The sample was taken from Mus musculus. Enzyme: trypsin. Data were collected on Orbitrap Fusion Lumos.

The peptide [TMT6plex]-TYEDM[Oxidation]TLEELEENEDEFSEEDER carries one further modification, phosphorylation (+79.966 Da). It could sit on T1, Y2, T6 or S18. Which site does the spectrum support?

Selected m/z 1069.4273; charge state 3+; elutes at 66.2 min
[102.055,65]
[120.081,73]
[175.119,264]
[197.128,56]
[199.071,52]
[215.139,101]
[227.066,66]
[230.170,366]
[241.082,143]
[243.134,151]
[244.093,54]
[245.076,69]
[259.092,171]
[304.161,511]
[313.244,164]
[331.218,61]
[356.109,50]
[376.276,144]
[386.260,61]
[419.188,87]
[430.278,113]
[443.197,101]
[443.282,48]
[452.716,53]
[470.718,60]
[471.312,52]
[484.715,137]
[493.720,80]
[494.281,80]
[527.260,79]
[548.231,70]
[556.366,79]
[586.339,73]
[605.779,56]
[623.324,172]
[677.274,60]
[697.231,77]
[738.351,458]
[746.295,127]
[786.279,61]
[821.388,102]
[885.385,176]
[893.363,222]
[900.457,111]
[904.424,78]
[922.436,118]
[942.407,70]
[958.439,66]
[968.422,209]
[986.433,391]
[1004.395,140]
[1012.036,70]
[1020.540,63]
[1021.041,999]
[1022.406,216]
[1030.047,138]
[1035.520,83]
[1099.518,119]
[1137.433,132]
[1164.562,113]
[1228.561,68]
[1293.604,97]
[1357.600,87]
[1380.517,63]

Checked against b6 at 986.433, b7 at 1099.518 and b9 at 1357.600: S18 fits, no fit for T6. Fits S18, not Y2: b4 at 738.351, b5 at 885.385 and b6 at 986.433. The ion evidence from b4 at 738.351, b5 at 885.385 and b6 at 986.433 matches a modified S18 and not a modification on T1. Localized to S18: [TMT6plex]-TYEDM[Oxidation]TLEELEENEDEFS[Phospho]EEDER.

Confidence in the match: 0.99
Fragment matches: 102.055 immonium E | 120.081 immonium F | 175.119 y1 | 197.128 internal-TL-H2O | 215.139 internal-TL | 227.066 internal-ED-H2O | 230.170 whole tag | 241.082 internal-EE-H2O | 243.134 internal-LE | 244.093 internal-EN | 245.076 internal-ED | 259.092 internal-EE | 304.161 y2 | 331.218 b1 | 419.188 y3 | 494.281 b2 | 548.231 y4 | 623.324 b3 | 677.274 y5 | 738.351 b4 | 746.295 y6-H3PO4 | 821.388 b5-CH4SO | 885.385 b5 | 893.363 y7-H3PO4 | 922.436 b6-CH4SO | 958.439 a6 | 968.422 b6-H2O | 986.433 b6 | 1022.406 y8-H3PO4 | 1035.520 b7-CH4SO | 1099.518 b7 | 1137.433 y9-H3PO4 | 1164.562 b8-CH4SO | 1228.561 b8 | 1293.604 b9-CH4SO | 1357.600 b9 | 1380.517 y11-H3PO4